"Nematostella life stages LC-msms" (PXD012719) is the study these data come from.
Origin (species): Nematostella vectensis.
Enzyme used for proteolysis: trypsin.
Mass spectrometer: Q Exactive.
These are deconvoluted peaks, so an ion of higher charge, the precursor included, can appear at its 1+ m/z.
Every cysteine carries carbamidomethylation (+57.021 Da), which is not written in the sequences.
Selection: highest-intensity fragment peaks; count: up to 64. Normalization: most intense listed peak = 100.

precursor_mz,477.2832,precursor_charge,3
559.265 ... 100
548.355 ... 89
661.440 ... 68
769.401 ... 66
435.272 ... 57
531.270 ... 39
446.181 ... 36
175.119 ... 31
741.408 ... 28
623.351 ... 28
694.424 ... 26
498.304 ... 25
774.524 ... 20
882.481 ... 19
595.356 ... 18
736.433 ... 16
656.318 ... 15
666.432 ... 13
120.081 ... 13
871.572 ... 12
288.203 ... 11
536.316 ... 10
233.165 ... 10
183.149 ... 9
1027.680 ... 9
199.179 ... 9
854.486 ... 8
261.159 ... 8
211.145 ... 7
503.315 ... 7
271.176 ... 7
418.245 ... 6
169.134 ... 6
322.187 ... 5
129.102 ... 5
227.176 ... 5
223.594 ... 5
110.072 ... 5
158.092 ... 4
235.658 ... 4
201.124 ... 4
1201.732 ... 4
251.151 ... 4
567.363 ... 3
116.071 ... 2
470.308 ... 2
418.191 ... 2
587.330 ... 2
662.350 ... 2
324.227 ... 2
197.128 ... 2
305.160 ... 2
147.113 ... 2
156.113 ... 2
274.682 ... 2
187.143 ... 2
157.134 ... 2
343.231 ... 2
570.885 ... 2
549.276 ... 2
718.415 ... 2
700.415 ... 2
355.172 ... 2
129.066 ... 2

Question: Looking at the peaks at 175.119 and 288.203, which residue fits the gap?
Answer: The peaks are 113.084 apart, matching leucine or isoleucine (L/I) with residue mass 113.084.

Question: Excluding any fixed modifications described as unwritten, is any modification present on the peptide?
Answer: No, nothing to report.

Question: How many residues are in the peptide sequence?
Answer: Length: 11 residues.

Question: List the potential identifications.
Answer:
* RECLPLIIFLR (prob. 99%)

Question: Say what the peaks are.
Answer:
175.119 → y1
288.203 → y2
435.272 → y3
548.355 → y4
274.682 → y4^2
661.440 → y5
774.524 → y6
871.572 → y7
446.181 → b3
223.594 → b3^2
559.265 → b4
656.318 → b5
769.401 → b6
882.481 → b7
158.092 → y1-17
271.176 → y2-17
418.245 → y3-17
418.191 → a3
531.270 → a4
741.408 → a6
854.486 → a7
183.149 → internal-LP-28
199.179 → internal-LI-28
211.145 → internal-LP
227.176 → internal-LI
233.165 → internal-IF-28
261.159 → internal-IF
324.227 → internal-LPL
120.081 → F immonium

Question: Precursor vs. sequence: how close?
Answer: Compared with the calculated m/z (477.2831), the error amounts to +0.2 ppm.

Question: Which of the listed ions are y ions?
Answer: y1, y2, y3, y4, y5, y6 and y7.

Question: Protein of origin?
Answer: 40S ribosomal protein S4 (NEMVEDRAFT_v1g173646, A7SRV8), residues 39 to 49.